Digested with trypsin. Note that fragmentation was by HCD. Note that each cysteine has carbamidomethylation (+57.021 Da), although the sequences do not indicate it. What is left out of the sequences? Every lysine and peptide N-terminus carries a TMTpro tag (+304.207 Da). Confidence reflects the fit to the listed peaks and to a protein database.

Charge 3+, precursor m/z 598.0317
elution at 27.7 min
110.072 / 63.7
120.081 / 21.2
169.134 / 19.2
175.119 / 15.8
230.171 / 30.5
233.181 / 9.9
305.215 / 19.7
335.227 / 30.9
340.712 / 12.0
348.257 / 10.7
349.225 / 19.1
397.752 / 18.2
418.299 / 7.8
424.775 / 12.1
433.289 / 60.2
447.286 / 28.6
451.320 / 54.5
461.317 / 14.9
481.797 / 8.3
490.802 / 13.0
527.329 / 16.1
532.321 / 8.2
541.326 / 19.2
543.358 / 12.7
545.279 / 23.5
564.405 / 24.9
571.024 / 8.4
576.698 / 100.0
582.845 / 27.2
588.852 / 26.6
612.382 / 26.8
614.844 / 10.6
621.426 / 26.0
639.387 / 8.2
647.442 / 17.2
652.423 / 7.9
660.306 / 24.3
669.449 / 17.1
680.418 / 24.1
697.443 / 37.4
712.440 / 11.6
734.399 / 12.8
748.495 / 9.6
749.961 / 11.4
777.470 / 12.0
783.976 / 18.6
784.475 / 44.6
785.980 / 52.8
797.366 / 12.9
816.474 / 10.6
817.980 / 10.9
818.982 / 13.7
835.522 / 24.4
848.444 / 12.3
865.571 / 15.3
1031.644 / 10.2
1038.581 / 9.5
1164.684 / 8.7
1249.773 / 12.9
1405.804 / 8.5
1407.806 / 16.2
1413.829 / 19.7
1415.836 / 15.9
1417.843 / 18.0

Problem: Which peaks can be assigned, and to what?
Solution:
451.320: y1 +K
564.405: y2 +I
461.317: b1 +R
697.443: b3 +VH
349.225: b3++
397.752: b4++ +P
447.286: b5++ +V
490.802: b6++ +S
541.326: b7++ +T
614.844: b8++ +M[Oxidation]
647.442: y3-CH4SO
748.495: y4-CH4SO
835.522: y5-CH4SO
1031.644: y7-CH4SO
543.358: b2-NH3
680.418: b3-NH3
340.712: b3-NH3++
777.470: b4-NH3
481.797: b6-H2O++
532.321: b7-H2O++
1164.684: b8-CH4SO
669.449: a3
576.698: parent-CH4SO+++
110.072: imm(H)
305.215: tag ion

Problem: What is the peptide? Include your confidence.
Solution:
1) RVHPVSTM[Oxidation]IK [0.99]

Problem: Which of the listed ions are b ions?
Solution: b1, b3, b4, b5, b6, b7 and b8.

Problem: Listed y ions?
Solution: y1 and y2.

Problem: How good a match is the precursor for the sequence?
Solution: m/z calculated: 598.0301. Resulting error: +2.6 ppm.